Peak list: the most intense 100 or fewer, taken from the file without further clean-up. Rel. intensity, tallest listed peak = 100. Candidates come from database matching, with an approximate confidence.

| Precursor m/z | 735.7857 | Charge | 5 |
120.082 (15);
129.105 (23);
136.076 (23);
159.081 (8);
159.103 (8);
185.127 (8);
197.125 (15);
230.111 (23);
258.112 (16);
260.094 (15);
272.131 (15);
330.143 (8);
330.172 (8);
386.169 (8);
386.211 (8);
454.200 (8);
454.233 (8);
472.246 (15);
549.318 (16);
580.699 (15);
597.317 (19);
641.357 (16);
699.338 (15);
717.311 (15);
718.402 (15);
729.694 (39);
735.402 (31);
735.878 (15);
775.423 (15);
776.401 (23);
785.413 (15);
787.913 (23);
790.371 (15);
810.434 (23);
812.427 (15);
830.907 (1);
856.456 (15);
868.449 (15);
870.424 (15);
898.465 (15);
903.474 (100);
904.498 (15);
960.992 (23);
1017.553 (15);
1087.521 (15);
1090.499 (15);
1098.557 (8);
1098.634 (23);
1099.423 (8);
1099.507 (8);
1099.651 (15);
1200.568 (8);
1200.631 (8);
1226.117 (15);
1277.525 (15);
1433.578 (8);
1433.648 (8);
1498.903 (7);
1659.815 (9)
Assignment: AGELTQEELERIVTIMQNPTNYKIPAWFLNR
Probability correct: 60%
Runners-up: none close
Ion assignments:
549.318,y4
903.474,y7
810.434,y13 2+
258.112,b3
472.246,b5
785.413,b14 2+
272.131,y2-NH3
454.233,b5-H2O
776.401,b14-H2O 2+
898.465,b16-H2O 2+
230.111,a3
120.082,imm(F)
136.076,imm(Y)

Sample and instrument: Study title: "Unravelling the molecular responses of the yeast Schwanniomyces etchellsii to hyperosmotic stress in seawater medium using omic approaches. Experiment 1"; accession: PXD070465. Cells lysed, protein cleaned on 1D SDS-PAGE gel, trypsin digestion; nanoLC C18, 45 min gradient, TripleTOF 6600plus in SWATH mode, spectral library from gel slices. Conditions of this sample: organism: Schwanniomyces etchellsii; strain: CECT 11406; material: yeast cells. Proteins were digested with trypsin. The measurements were made on TripleTOF 6600+.